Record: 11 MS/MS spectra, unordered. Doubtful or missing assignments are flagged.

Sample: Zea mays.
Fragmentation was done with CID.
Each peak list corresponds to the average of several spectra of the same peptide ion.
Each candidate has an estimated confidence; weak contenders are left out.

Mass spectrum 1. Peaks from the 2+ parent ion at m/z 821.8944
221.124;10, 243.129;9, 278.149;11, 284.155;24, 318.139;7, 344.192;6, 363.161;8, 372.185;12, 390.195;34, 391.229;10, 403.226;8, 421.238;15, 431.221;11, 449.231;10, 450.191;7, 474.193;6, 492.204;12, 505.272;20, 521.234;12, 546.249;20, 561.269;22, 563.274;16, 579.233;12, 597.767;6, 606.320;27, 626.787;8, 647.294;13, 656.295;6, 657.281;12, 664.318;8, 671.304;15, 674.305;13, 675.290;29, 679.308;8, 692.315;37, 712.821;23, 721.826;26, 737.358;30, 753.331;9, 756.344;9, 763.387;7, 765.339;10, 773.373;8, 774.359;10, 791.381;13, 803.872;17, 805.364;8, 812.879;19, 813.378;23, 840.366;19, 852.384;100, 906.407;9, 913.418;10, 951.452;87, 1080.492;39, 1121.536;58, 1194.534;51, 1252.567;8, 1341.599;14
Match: LSTFNEVDMTNLMK
Assignment confidence: 99%
Order taken from the database: M13-K14
Matched peaks: y_2 278.149; y_3 391.229; y_4 505.272; y_5 606.320; y_6 737.358; y_7 852.384; y_8 951.452; y_9 1080.492; y_10 1194.534; y_10^2+ 597.767; y_11 1341.599; y_11^2+ 671.304; y_12^2+ 721.826; y_13^2+ 765.339; b_4 449.231; b_5 563.274; b_6 692.315; b_7 791.381; b_8 906.407; y_12-H2O^2+ 712.821; y_13-H2O^2+ 756.344; b_3-H2O 284.155; b_4-H2O 431.221; b_5-NH3 546.249; b_6-H2O 674.305; b_6-NH3 675.290; b_7-H2O 773.373; b_7-NH3 774.359; a_4 421.238; a_6 664.318; a_7 763.387; prec-H2O^2+ 812.879; int TFN 363.161; int STFN 450.191; int TFNE 492.204; prec-H2O^2+ 13C 813.378

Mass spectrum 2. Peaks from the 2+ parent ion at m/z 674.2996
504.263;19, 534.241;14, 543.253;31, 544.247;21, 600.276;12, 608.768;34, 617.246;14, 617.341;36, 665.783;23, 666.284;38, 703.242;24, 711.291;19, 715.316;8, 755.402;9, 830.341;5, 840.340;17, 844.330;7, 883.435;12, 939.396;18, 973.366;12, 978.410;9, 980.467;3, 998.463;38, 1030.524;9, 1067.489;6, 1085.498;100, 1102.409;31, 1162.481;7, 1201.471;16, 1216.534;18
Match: MMSDEHLEEVK
Assignment confidence: 99%
Order taken from the database: E5-H6
Matched peaks: y_4 504.263; y_5 617.341; y_7 883.435; y_8 998.463; y_9 1085.498; y_9^2+ 543.253; y_10 1216.534; y_10^2+ 608.768; b_7 844.330; b_8 973.366; b_9 1102.409; b_10 1201.471; y_8-H2O 980.467; y_9-H2O 1067.489; y_9-H2O^2+ 534.241; prec-NH3^2+ 665.783

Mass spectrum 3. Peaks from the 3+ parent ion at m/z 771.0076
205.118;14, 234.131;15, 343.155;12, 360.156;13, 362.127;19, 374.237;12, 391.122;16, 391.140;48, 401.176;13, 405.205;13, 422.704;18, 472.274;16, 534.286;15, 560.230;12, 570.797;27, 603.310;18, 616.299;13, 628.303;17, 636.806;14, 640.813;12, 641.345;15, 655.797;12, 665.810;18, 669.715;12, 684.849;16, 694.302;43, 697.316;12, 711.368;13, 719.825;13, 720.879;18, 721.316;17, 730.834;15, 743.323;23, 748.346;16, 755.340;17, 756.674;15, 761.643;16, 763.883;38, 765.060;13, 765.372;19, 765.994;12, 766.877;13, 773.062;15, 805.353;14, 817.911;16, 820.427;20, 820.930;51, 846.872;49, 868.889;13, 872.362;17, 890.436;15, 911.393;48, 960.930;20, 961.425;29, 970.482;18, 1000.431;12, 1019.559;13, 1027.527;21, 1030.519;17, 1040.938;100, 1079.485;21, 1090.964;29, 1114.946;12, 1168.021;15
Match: MVC[+57.0215]VETMMHLTC[+57.0215]TNMPVEK
Assignment confidence: 99%
Protein: Methylenetetrahydrofolate reductase (NADH) 1 (Q9SE94)
Taxon: Zea mays
Order taken from the database: M1-V2, T6-M7, M8-H9, T11-N14, P16-K19
Matched peaks: y_4 472.274; y_5 603.310; y_9 1079.485; y_12^2+ 730.834; y_14^2+ 846.872; y_15^2+ 911.393; y_16^2+ 960.930; y_17^2+ 1040.938; y_17^3+ 694.302; b_3 391.140; b_9^2+ 560.230; y_8-NH3 961.425

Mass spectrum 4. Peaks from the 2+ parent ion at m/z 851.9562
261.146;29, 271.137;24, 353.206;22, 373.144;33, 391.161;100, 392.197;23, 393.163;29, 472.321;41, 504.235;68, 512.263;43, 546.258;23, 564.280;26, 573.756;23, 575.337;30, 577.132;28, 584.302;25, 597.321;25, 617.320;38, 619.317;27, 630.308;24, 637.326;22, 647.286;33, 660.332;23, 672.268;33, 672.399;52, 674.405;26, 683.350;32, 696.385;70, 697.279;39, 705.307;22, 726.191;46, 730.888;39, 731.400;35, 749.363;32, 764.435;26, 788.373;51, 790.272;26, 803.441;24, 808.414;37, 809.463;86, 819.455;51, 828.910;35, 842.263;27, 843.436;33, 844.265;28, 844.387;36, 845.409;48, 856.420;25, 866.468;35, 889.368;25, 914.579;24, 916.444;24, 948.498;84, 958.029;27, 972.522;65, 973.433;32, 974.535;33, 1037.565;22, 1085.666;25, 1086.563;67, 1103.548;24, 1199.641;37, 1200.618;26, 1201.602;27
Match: NEFLLNYIIATYTK
Assignment confidence: 99%
Order taken from the database: N1-F3, I9-A10, T11-K14
Matched peaks: y_4 512.263; y_6 696.385; y_7 809.463; y_8 972.522; y_9 1086.563; y_10 1199.641; b_3 391.161; b_4 504.235; b_5 617.320; b_3-H2O 373.144; b_9-NH3 1103.548; prec-NH3^2+ 843.436

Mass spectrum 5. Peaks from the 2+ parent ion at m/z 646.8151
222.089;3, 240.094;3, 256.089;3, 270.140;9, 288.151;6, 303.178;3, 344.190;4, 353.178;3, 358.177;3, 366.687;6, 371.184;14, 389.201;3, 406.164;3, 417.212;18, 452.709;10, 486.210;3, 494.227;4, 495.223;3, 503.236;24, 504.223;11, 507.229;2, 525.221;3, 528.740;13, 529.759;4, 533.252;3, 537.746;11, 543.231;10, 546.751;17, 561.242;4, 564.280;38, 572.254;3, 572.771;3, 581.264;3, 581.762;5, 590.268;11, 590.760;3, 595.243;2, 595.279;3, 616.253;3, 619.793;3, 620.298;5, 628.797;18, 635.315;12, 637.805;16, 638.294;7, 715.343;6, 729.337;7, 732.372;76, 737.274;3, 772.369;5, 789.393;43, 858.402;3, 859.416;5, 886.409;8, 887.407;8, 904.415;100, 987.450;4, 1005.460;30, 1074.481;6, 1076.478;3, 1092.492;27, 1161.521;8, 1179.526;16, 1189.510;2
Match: LSSTN[+0.9840]GPAFNAGR
Assignment confidence: 99%
Order taken from the database: A11-R13
Matched peaks: y_3 303.178; y_4 417.212; y_5 564.280; y_6 635.315; y_7 732.372; y_7^2+ 366.687; y_8 789.393; y_9 904.415; y_9^2+ 452.709; y_10 1005.460; y_10^2+ 503.236; y_11 1092.492; y_11^2+ 546.751; y_12 1179.526; y_12^2+ 590.268; b_3 288.151; b_4 389.201; b_5 504.223; b_6 561.242; b_8 729.337; y_7-NH3 715.343; y_7-NH3^2+ 358.177; y_8-NH3 772.369; y_9-NH3 887.407; y_10-H2O 987.450; y_10-H2O^2+ 494.227; y_11-H2O 1074.481; y_11-H2O^2+ 537.746; y_12-H2O 1161.521; y_12-H2O^2+ 581.264; y_12-NH3^2+ 581.762; b_3-H2O 270.140; b_4-H2O 371.184; b_5-H2O 486.210; b_6-H2O 543.231; b_9-H2O 858.402; a_6 533.252; prec-H2O^2+ 637.805; prec-NH3^2+ 638.294; y_12^2+ 13C 590.760

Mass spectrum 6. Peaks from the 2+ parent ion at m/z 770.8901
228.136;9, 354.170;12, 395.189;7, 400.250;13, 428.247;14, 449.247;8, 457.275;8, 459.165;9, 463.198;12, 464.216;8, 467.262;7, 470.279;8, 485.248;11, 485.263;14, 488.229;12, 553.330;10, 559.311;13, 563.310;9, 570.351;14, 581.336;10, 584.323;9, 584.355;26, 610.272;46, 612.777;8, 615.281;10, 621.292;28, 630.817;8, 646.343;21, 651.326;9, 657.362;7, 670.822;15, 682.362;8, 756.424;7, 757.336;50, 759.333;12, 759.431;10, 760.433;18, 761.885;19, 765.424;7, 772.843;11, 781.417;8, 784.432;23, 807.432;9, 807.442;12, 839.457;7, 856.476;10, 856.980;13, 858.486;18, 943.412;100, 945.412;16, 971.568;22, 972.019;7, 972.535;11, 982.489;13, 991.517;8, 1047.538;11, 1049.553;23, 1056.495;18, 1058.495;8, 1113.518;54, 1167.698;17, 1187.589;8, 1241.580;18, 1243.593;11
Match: LSVQGLWFFC[+57.0215]QR
Assignment confidence: 99%
Order taken from the database: L1-S2, C10-R12
Matched peaks: y_3 463.198; y_4 610.272; y_5 757.336; y_6 943.412; y_7 1056.495; y_8 1113.518; y_9 1241.580; y_9^2+ 621.292; y_10^2+ 670.822; b_4 428.247; b_5 485.263; b_7 784.432; y_9-NH3^2+ 612.777; b_5-H2O 467.262; b_6-NH3 581.336; a_4 400.250; a_5 457.275; a_7 756.424; prec-H2O^2+ 761.885; int VQ 228.136; int QGLW 485.248

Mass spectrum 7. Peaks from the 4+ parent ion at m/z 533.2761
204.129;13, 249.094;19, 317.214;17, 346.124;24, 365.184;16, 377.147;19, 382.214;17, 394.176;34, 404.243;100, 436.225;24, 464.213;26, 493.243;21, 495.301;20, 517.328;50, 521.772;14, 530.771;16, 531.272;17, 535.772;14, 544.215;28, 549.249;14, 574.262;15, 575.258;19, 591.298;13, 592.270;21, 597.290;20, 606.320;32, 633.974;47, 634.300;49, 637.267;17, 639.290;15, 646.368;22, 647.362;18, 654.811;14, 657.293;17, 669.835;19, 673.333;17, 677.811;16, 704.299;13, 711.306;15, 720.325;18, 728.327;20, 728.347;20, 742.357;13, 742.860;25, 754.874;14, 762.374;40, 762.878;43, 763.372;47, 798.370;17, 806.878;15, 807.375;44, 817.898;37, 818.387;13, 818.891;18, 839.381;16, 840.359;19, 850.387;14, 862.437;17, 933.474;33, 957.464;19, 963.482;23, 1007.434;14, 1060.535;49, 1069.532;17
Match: LVQHQPTQ[+0.9840]HPTSEELSIGK
Assignment confidence: 75%
Runners-up: LVQ[+0.9840]HQPTQHPTSEELSIGK [10%]; LVQHQ[+0.9840]PTQHPTSEELSIGK [10%]
The doubt is over which residue is modified.
Matched peaks for the first candidate: y_2 204.129; y_3 317.214; y_4 404.243; y_5 517.328; y_6 646.368; y_8 862.437; y_9 963.482; y_10 1060.535; y_10^2+ 530.771; y_14^2+ 762.878; y_16^3+ 597.290; b_5 606.320; b_8 933.474; b_9^2+ 535.772; b_13^2+ 742.860; b_14^2+ 807.375; y_10-H2O^2+ 521.772; y_12-H2O^2+ 654.811; y_15-H2O^2+ 817.898; y_15-NH3^2+ 818.387; b_12-NH3^2+ 669.835; b_14-H2O^2+ 798.370; int SEE 346.124; int VQH 365.184; int QHQ 394.176; int HQPT 464.213; int VQHQ 493.243; int PTSEE 544.215; int PTSEEL 657.293; y_10^2+ 13C 531.272; y_6 13C 647.362; y_14^2+ 13C 763.372; y_15-NH3^2+ 13C 818.891

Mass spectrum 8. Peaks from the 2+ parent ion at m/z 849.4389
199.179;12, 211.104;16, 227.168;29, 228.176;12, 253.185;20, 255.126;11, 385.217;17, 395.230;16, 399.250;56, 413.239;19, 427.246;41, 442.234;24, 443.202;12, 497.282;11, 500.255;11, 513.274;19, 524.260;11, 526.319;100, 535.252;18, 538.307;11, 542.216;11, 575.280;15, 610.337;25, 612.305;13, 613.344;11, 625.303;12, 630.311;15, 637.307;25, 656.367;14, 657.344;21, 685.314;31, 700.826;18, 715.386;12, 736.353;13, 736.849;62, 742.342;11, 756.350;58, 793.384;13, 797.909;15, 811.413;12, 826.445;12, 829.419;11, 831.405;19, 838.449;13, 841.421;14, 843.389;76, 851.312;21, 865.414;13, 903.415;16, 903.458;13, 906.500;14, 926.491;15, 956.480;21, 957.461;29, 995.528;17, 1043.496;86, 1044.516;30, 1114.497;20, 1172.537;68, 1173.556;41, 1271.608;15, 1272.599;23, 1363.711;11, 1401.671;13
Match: LLAEVESLSADGQTHK
Assignment confidence: 98%
Order taken from the database: D11-G12, T14-K16
Matched peaks: y_3 385.217; y_4 513.274; y_6 685.314; y_7 756.350; y_8 843.389; y_9 956.480; y_10 1043.496; y_11 1172.537; y_12 1271.608; y_13^2+ 700.826; y_14^2+ 736.353; b_2 227.168; b_4 427.246; b_5 526.319; b_10-H2O 995.528; a_2 199.179; a_4 399.250; int LAEV 413.239; y_10 13C 1044.516; y_11 13C 1173.556; y_12 13C 1272.599

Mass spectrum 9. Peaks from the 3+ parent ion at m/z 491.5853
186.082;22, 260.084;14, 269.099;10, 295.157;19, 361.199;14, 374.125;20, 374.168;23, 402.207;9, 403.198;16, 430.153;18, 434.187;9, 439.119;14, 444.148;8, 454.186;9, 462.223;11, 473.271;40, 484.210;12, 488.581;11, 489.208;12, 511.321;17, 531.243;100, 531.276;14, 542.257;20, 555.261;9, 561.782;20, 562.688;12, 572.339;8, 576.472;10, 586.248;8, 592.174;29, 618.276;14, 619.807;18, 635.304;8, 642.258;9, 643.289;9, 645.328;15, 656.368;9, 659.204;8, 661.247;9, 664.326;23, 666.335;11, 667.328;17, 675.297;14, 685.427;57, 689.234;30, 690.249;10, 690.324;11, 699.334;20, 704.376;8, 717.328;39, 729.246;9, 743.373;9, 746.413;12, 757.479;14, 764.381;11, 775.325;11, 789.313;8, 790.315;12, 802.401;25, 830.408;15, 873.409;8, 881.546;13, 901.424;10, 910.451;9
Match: MSDEEPVLVIANR
Assignment confidence: 90%
Protein: Rubisco accumulation factor 1, chloroplastic (RAF1, B4FR29)
Taxon: Zea mays
Order taken from the database: M1-E5, I10-R13
Matched peaks: y_4 473.271; y_5 572.339; y_6 685.427; y_8 881.546; b_5 592.174; b_6 689.234; y_10-NH3^2+ 561.782; a_6 661.247; b_6 13C 690.249

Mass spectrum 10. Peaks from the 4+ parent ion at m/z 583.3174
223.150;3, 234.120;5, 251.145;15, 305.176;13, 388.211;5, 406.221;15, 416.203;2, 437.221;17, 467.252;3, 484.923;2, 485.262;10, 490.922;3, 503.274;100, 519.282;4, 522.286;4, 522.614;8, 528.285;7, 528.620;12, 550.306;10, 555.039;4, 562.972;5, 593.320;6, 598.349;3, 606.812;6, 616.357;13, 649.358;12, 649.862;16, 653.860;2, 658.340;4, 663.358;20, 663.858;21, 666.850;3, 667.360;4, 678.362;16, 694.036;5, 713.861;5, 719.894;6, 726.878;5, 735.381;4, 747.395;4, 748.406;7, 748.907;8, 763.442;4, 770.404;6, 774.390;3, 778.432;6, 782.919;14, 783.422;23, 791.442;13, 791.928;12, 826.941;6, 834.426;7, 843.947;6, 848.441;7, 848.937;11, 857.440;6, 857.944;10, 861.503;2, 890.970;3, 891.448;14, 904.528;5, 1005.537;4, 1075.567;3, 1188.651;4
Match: LHWLQ[+0.9840]LLHFHIGSMIPTTGK
Assignment confidence: 99%
Order taken from the database: Q5-H10, T18-K20
Matched peaks: y_3 305.176; y_4 406.221; y_5 503.274; y_6 616.357; y_7 747.395; y_8 834.426; y_9 891.448; y_16^2+ 890.970; y_18^3+ 694.036; y_19^4+ 555.039; b_2 251.145; b_3 437.221; b_4 550.306; b_10^2+ 663.858; b_12^2+ 748.907; b_13^3+ 528.620; b_14^2+ 857.944; y_4-H2O 388.211; y_5-H2O 485.262; y_6-H2O 598.349; b_13-H2O^2+ 783.422; b_14-H2O^2+ 848.937; a_2 223.150

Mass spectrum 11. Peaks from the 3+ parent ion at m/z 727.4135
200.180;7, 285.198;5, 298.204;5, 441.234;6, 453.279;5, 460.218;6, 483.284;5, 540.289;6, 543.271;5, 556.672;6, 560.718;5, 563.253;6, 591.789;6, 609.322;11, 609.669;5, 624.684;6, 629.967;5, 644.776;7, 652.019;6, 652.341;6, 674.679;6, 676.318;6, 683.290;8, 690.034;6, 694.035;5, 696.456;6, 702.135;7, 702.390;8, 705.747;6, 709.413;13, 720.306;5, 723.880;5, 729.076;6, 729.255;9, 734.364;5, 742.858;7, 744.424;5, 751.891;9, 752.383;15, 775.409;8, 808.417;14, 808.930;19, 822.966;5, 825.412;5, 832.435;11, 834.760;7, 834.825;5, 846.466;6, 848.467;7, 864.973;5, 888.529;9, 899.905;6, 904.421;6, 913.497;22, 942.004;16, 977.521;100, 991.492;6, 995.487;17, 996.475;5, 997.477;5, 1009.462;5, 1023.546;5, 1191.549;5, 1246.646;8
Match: LIAGPLLSAVHIYGVIQEMR
Assignment confidence: 99%
Order taken from the database: S8-I12, Q17-R20
Matched peaks: y_4 563.253; y_5 676.318; y_6 775.409; y_7 832.435; y_8 995.487; y_13^2+ 751.891; y_14^2+ 808.417; y_15^2+ 864.973; y_16^2+ 913.497; y_17^2+ 942.004; y_18^2+ 977.521; y_18^3+ 652.019; b_3 298.204; y_13-H2O^2+ 742.858; y_13^2+ 13C 752.383; y_14^2+ 13C 808.930; y_8 13C 996.475; y_8 13C2 997.477